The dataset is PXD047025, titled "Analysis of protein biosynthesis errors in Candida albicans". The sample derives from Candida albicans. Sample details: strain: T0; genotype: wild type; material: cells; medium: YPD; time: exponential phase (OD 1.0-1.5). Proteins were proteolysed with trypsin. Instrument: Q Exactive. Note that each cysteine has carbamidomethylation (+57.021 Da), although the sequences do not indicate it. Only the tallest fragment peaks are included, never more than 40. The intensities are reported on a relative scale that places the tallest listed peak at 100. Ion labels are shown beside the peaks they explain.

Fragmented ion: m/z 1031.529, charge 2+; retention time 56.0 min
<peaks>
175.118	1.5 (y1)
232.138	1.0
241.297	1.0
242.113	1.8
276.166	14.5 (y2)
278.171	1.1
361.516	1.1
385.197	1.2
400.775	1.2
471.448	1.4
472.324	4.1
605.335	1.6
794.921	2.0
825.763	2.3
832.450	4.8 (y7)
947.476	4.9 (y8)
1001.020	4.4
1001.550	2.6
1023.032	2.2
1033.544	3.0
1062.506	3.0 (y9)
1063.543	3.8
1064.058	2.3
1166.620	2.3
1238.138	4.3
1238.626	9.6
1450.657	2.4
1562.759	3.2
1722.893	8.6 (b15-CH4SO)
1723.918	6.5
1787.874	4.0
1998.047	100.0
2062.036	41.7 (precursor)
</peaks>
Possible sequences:
1) LREM[Oxidation]ILIDDDLNTIDTR	90%
PTMs: oxidation on M4
Calculated monoisotopic mass: 2061.0412 Da
Matched intensity: 32%
Bonds covered: 5 of 16
Species: Candida albicans